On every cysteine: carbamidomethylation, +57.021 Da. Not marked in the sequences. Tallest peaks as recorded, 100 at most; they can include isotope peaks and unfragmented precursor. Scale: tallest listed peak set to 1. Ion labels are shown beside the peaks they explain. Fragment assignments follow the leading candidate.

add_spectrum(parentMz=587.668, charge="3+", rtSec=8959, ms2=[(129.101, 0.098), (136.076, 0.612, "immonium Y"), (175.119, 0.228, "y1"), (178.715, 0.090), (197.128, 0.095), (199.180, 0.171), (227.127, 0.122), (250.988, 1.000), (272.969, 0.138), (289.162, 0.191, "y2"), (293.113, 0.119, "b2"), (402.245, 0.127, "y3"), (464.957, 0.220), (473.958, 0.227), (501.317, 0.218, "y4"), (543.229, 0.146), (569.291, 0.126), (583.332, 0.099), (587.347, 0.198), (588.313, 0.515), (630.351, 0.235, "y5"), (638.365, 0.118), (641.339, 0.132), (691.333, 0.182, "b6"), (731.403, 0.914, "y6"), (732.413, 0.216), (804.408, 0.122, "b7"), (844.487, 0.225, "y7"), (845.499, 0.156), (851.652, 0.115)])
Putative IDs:
#1 YEDALVLLLTEVLNR [confident]
Formula: C80H133N19O25 | Share of listed intensity explained: 44% | Bond coverage: 10 of 14 | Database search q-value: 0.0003 | From protein: Exportin-6 (XPO6, Q96QU8) | Location: 446-460 | Species: Homo sapiens | Neutral mass: 1759.982 Da

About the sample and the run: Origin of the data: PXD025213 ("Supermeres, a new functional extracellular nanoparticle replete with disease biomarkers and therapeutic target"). The material is from Homo sapiens. The enzyme used for digestion was trypsin. Acquired on Q Exactive Plus with HCD.